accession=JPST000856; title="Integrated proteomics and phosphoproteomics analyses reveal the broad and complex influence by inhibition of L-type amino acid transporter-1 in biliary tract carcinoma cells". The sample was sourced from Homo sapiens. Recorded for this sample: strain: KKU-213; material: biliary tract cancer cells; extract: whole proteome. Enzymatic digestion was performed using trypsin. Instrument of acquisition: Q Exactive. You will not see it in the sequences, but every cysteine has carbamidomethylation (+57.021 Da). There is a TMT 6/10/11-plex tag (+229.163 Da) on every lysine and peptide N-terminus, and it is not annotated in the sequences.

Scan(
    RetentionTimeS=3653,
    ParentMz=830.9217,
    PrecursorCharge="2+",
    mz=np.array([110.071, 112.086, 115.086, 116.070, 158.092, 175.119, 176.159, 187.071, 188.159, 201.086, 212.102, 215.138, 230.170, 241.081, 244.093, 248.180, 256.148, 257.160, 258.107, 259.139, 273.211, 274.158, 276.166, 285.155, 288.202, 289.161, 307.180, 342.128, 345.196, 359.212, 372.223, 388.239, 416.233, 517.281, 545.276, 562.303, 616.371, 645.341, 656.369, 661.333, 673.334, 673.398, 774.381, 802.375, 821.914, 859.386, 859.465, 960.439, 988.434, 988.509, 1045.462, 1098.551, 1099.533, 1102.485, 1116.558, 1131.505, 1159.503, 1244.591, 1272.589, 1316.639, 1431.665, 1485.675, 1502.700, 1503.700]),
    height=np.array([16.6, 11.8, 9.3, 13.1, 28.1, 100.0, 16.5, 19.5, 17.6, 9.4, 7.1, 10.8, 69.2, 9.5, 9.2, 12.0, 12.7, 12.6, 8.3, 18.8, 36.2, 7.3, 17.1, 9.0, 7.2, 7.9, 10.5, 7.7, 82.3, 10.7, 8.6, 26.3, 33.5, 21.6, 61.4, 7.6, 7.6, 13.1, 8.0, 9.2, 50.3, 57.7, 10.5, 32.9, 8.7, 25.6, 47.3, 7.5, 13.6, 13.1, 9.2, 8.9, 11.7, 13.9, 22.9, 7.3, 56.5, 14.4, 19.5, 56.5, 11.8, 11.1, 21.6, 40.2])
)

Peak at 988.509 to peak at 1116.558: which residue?
The peaks are 128.049 apart, matching glutamine (Q) with residue mass 128.059.

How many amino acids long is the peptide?
The peptide has 14 residues.

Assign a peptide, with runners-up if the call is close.
DAEQEGEGGGIITR
Confidence: 99%
Other contenders: n/a

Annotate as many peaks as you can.
175.119	y1
345.196	b1
230.170	cleaved tag
545.276	b3
673.398	y7
1159.503	b10
1316.639	y13
673.334	b4
859.465	y9
416.233	b2
802.375	b5
158.092	y1-NH3
388.239	a2
1116.558	y11
517.281	a3
1272.589	b11
187.071	int. EG
259.139	y2-NH3
276.166	y2
1244.591	a11
1102.485	b9
988.434	b7
645.341	a4
988.509	y10
112.086	R-NH3 immonium
1099.533	y11-NH3
215.138	int. IT
774.381	a5
201.086	int. AE
244.093	int. GEG
1045.462	b8
285.155	int. GGGI
1098.551	y11-H2O
821.914	precursor-H2O^2
372.223	y3-NH3
258.107	int. EQ
656.369	y7-NH3
616.371	y6
960.439	a7
1131.505	a10

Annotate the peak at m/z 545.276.
mz=545.276; ion=b3; description=the first 3 residues (DAE), charge 1+

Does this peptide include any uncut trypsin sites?
None present.

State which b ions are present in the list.
b1, b2, b3, b4, b5, b7, b8, b9, b10 and b11.

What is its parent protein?
Isoform 3 of Ligand-dependent corepressor (LCOR, Q96JN0-3), residues 896 to 909.